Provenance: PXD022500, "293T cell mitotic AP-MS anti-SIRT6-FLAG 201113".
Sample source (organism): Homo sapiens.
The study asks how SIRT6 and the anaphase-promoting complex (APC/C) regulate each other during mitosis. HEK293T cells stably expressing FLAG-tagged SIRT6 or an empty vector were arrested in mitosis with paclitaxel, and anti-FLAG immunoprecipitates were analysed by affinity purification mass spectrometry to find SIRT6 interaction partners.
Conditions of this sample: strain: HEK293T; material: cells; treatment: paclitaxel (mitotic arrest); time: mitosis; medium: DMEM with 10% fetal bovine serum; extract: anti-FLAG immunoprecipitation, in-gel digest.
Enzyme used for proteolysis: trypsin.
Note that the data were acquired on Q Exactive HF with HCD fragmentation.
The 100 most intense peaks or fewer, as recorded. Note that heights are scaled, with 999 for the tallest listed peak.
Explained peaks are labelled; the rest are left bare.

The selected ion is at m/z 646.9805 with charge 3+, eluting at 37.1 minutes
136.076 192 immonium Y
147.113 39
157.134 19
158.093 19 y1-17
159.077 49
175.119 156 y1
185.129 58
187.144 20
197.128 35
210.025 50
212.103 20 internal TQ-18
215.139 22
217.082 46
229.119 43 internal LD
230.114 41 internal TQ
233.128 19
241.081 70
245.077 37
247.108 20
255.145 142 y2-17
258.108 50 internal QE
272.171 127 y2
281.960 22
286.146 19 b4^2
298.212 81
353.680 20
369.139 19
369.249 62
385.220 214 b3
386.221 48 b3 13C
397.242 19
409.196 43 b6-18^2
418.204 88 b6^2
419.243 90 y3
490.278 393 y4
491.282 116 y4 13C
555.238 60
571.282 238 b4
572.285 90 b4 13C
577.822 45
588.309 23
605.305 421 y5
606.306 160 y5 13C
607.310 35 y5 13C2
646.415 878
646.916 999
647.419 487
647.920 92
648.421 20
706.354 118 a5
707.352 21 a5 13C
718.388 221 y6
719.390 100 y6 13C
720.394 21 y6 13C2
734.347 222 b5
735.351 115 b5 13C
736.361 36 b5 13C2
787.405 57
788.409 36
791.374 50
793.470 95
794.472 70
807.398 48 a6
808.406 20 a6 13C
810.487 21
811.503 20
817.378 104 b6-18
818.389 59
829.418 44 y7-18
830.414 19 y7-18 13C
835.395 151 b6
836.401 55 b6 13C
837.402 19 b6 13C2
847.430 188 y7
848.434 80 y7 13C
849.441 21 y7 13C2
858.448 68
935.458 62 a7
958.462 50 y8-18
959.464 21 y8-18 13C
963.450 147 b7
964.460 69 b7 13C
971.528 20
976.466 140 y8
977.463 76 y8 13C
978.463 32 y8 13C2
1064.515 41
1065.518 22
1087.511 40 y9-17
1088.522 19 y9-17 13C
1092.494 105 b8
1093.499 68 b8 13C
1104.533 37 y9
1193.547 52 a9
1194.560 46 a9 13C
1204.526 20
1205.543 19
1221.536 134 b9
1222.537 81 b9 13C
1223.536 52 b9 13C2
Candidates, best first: {"RLDE[+57.0215]YTQEEIDAFPR": 0.80, "anything else": 0.20}
Precursor neutral mass: 1937.920 Da